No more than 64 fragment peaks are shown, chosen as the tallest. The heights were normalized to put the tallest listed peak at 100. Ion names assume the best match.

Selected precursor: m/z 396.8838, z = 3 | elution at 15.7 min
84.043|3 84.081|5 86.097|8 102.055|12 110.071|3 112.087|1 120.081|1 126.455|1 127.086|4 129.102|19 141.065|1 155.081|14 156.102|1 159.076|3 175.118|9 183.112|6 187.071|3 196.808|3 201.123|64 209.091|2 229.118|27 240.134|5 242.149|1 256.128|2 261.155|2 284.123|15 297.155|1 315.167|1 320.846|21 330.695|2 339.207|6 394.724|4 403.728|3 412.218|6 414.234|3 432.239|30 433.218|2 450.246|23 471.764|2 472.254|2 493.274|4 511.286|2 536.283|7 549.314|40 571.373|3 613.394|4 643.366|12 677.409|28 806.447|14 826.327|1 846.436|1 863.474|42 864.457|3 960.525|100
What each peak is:
84.043 → imm E-H2O
84.081 → imm K-NH3
102.055 → imm E
112.087 → imm R-NH3
120.081 → imm F
127.086 → internal PG-CO
155.081 → internal PG
159.076 → internal GE-CO
175.118 → y1
187.071 → internal GE
201.123 → a2
229.118 → b2
284.123 → internal EPG
297.155 → internal GEK-H2O
315.167 → internal GEK
320.846 → y8+++
330.695 → y5-NH3++
339.207 → y5++
394.724 → y6-H2O++
403.728 → y6++
412.218 → internal PGEK
414.234 → internal GEKV
432.239 → y7++
433.218 → y3-NH3
450.246 → y3
471.764 → y8-H2O++
472.254 → y8-NH3++
511.286 → internal PGEKV
536.283 → y9-H2O++
549.314 → y4
677.409 → y5
806.447 → y6
863.474 → y7
960.525 → y8
Top hit: VEPGEKVQFR (confidence 99%)
PTMs: none; Chemical formula: C53H85N15O16; Error: -0.3 ppm; Matched intensity: 86%; Bond coverage: 7 of 9; From protein: Beta-glucosidase cel3A (SMACR_04515, A0A8S8ZR20); Taxon: Sordaria macrospora; Neutral mass: 1187.630 Da; Order not fixed by the main ion series: V1-E2, Q8-F9

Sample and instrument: The sample derives from Sordaria macrospora. Conditions of this sample: strain: R19027 (wild type); genotype: wild type; genome: PRJNA391581; material: mycelium; time: 7 days; medium: BMM liquid medium; method: trypsin digestion, pH 8. Peptides were produced with trypsin as the protease.